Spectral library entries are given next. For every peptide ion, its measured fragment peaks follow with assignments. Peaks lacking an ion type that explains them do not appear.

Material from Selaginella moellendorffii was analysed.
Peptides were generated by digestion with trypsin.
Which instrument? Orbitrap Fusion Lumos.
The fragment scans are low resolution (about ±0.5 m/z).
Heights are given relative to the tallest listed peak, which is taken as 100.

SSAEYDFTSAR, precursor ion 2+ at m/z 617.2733
333.30/7 (y3); 375.35/7 (b4); 434.39/10 (y4); 530.41/18 (y9++); 538.32/16 (b5);
581.39/21 (y5); 608.30/100 (p-H2O++); 696.51/33 (y6); 697.48/17 (y6 13C); 800.64/13 (b7);
859.63/34 (y7); 860.61/21 (y7 13C); 901.51/7 (b8); 988.69/12 (y8); 1059.68/14 (y9 or b10)
Probability correct: 99%

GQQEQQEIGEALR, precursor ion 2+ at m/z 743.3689
359.42/31 (y3); 545.45/70 (y5); 650.96/35 (y11++); 699.36/100 (b6); 734.47/64 (p-H2O++);
941.67/76 (b8); 1043.78/41 (y9); 1127.73/32 (b10)
Probability correct: 99%